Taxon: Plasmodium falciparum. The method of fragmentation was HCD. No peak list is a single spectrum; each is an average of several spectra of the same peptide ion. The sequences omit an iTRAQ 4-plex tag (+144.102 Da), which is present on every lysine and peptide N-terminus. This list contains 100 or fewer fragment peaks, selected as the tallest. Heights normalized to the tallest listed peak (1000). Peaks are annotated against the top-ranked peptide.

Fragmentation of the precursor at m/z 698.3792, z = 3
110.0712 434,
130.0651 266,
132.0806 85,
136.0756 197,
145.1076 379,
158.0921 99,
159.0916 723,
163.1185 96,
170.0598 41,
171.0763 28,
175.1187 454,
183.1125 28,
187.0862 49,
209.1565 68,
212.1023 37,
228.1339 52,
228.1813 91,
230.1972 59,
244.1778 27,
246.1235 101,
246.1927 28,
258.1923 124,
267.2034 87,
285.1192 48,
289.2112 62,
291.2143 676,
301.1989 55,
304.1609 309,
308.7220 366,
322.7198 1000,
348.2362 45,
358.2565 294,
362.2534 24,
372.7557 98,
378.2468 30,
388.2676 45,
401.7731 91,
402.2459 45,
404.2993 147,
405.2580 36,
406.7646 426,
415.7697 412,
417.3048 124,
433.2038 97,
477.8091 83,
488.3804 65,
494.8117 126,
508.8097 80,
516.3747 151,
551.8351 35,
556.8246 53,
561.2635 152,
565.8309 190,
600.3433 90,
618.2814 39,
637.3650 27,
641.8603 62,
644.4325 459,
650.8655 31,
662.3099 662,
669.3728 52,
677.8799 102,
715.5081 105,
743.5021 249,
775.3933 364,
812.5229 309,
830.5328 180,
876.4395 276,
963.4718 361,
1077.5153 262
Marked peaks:
| m/z | ion |
|---|---|
| 175.1187 | y(1) +R |
| 304.1609 | y(2) +E |
| 433.2038 | y(3) +E |
| 561.2635 | y(4) +Q |
| 662.3099 | y(5) +T |
| 775.3933 | y(6) +I |
| 876.4395 | y(7) +T |
| 963.4718 | y(8) +S |
| 1077.5153 | y(9) +N |
| 417.3048 | b(1) +K |
| 209.1565 | b(1)^2 |
| 516.3747 | b(2) +V |
| 644.4325 | b(3) +Q |
| 322.7198 | b(3)^2 |
| 743.5021 | b(4) +V |
| 830.5328 | b(5) +S |
| 415.7697 | b(5)^2 |
| 508.8097 | b(6)^2 +W |
| 565.8309 | b(7)^2 +N |
| 158.0921 | y(1)-17 |
| 812.5229 | b(5)-18 |
| 406.7646 | b(5)-18^2 |
| 556.8246 | b(7)-18^2 |
| 600.3433 | b(8)-18^2 |
| 650.8655 | b(9)-18^2 |
| 488.3804 | a(2) |
| 715.5081 | a(4) |
| 228.1339 | internal VQ |
| 159.0916 | Imm-W |
| 145.1076 | cleaved tag |
Proposed peptides: {"KVQVSWNSTITQEER": "99%"}
Mods: only the fixed ones
Chemical formula: C85[13C]6H149N25[15N]2O29
Protein: P-type sodium-transporting ATPase4 (ATP4, A0A143ZZK9)
Residues: 673-687
Order not shown by the fragments: none